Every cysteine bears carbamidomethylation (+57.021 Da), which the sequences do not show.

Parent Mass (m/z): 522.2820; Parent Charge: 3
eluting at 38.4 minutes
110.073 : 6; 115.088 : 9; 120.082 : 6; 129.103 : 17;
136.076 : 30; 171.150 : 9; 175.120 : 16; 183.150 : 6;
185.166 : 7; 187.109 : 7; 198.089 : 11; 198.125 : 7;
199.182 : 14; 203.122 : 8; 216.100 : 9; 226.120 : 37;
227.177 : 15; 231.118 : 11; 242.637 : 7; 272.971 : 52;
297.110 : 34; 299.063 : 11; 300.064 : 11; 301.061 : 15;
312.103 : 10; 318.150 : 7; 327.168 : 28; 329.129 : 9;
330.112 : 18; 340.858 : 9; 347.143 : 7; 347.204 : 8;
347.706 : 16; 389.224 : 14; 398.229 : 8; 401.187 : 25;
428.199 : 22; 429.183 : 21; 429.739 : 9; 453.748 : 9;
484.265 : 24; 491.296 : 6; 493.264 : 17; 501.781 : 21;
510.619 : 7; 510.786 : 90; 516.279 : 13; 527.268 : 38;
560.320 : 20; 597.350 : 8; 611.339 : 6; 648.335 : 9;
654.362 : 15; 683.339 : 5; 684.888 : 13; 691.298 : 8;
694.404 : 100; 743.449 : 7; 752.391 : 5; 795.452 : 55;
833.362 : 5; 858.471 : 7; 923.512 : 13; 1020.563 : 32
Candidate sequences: {"QSMVVPQTPLHTAR": "secure"}
Modified residues: none | Theoretical neutral mass: 1563.8191 Da | Precursor mass error: +3.2 ppm | Matched intensity: 63% | Protein's organism: Homo sapiens | Measured neutral mass: 1563.824 Da | Stretches of unproven order: Q1-S2, T12-A13
Peak assignments:
  694.404 y6
  510.786 y9++
  795.452 y7
  527.268 b5-H2O
  226.120 int(PQ)
  1020.563 y9
  327.168 int(PQT)
  484.265 y4
  428.199 b4-H2O
  501.781 y9-H2O++
  429.183 b4-NH3
  560.320 y10++
  330.112 b3-NH3
  175.120 y1
  347.706 y6++
  389.224 y7-H2O++
  923.512 y8
  516.279 precursor-H2O+++
  198.089 b2-H2O
  231.118 int(MV)
  453.748 y8-NH3++
  329.129 b3-H2O
  216.100 b2
  597.350 y5
  398.229 y7++
  203.122 int(MV-CO)
  347.204 y3
  198.125 int(PQ-CO)
  242.637 y4++
  318.150 int(SMV)
  347.143 b3
  110.073 immonium H

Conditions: Sample source (organism): Homo sapiens. Method used for fragmentation: HCD.